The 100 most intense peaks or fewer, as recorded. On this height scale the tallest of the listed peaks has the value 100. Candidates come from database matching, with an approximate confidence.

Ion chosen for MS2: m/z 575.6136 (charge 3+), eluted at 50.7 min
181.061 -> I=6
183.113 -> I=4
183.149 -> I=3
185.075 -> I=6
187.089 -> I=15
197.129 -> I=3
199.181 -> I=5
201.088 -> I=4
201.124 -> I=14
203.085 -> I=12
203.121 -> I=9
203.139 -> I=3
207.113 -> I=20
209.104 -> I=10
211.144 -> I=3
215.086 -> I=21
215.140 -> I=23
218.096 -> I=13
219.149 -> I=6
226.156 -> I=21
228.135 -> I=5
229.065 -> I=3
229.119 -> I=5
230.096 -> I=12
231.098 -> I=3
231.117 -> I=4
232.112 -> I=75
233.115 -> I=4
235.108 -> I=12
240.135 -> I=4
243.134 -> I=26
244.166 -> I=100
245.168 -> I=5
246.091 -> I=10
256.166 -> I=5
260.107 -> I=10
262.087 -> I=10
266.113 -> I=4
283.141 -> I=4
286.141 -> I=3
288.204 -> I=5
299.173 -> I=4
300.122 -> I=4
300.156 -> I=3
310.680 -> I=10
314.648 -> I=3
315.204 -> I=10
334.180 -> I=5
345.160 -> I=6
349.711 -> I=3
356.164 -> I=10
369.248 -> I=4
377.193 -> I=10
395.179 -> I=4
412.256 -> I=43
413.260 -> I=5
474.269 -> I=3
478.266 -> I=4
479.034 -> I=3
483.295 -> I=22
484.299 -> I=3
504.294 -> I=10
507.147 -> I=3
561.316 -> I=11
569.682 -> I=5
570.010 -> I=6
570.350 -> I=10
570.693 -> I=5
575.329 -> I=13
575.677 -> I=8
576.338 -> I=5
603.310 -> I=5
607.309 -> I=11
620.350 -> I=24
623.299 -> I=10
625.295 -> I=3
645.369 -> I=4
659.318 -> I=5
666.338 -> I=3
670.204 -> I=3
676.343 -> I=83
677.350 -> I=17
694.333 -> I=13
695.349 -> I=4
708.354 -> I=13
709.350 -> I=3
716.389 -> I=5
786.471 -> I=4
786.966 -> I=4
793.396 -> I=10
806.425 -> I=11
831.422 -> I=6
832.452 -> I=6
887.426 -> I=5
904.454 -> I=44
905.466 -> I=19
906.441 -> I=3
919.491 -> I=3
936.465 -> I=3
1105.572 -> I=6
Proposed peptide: C[Carbamidomethyl]VNM[Oxidation]VADLWHAPAPK (secure)
Mods: carbamidomethylation on C1 and oxidation on M4 | Precursor mass error: +0.9 ppm | Explained intensity: 42% | Bond coverage: 9 of 14 | Stretches of unproven order: C1-V2, M4-V5, A6-L8, P14-K15
Peak labels: 244.166 y(2) | 676.343 y(12)^2+ | 232.112 a(2) | 412.256 y(4) | 620.350 y(6) | 483.295 y(5) | 226.156 y(2)-H2O | 806.425 y(7) | 315.204 y(3) | 310.680 y(6)^2+ | 260.107 b(2) | 377.193 int. HAPA | 1105.572 y(10) | 245.168 y(2) isotope | 413.260 y(4) isotope | 233.115 a(2) isotope | 240.135 int. APA | 484.299 y(5) isotope | 286.141 int. VAD | 300.156 int. ADL

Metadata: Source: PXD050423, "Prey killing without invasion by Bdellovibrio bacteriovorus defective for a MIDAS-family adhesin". Sample details: organism: Escherichia coli prey with Bdellovibrio bacteriovorus predator; strain: B. bacteriovorus HD100 Δbd0875 on E. coli S17-1; material: empty bdelloplasts enriched by Percoll gradient; genotype: predator deletion of bd0875 (MIDAS adhesin). The proteins underwent trypsin digestion. The instrument in this experiment was Q Exactive; ions were fragmented by HCD.